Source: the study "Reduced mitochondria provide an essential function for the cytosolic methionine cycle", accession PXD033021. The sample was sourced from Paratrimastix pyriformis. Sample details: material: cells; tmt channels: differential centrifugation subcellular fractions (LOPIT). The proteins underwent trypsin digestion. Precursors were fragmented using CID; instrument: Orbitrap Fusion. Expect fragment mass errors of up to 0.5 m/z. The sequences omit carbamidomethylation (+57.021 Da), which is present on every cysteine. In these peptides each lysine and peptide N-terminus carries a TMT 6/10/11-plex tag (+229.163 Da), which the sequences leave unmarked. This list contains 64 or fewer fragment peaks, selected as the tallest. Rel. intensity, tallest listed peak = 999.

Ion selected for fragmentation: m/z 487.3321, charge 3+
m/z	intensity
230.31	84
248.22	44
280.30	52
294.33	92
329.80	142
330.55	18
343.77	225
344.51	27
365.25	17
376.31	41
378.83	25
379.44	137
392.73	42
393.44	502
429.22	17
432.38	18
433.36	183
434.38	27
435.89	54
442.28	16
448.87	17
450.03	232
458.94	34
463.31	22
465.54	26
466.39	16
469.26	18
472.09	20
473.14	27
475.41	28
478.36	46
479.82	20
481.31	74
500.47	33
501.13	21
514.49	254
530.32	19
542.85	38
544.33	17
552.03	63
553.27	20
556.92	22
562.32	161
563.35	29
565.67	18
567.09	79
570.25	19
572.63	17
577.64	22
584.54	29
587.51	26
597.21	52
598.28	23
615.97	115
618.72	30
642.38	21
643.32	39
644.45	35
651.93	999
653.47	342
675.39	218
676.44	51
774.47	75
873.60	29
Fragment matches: b1(2+) (294.33) | b2(2+) (343.77) | y1 (376.31) | b3(2+) (393.44) | y2 (433.36) | y2 iso1 (434.38) | b4(2+) (450.03) | b5(2+) (514.49) | b6(2+) (542.85) | y3 (562.32) | y3 iso1 (563.35) | b1 (587.51) | y4 (675.39) | y4 iso1 (676.44) | y5 (774.47) | y6 (873.60)
Leading candidate: KVVLEGK, probability 99%
Modified residues: only the fixed ones; Molecular formula: C59[13C]12H125N12[15N]3O16; Calculated mass: 1458.9742 Da; Precursor error: +0.2 ppm; Explained intensity: 41%; Backbone bonds with an ion: 6 of 6; Protein: Vesicle-fusing ATPase (PAPYR_9960, A0ABQ8UCR1); Neutral mass: 1458.974 Da